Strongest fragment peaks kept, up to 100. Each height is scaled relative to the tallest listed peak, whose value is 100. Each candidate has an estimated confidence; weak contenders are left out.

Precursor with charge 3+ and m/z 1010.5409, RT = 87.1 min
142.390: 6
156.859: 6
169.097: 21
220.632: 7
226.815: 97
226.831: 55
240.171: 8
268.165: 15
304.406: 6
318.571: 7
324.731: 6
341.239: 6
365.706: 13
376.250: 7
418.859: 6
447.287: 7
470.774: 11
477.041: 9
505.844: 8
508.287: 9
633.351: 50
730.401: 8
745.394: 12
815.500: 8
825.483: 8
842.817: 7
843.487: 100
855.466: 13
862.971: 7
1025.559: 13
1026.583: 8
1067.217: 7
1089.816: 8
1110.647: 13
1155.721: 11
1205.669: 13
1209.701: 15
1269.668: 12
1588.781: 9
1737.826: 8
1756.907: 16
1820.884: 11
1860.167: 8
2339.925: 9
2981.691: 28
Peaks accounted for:
y4	508.287
y7	855.466
y9	1025.559
y11	1269.668
y17	1820.884
b1	376.250
b2	447.287
b4	633.351
b5	730.401
b6	843.487
b9	1110.647
b10	1209.701
y11-64	1205.669
b6-18	825.483
int. PAV	268.165
Peptide matches:
1. (tmtpro)-AAGEPLPAVVPAGPDNPM(ox)GLYALYIGR (confidence 0.90)
Mods: a TMTpro tag on the N-terminus and oxidation on M18
Theoretical neutral mass: 3028.6017 Da
Share of listed intensity explained: 41%
Bonds covered: 11 of 26
Order not shown by the fragments: G3-E4, P7-V9, P11-N16, P17-M18, G19-L20, Y21-L23, Y24-R27

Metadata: The proteins had been digested by trypsin. Instrument used: Orbitrap Fusion Lumos.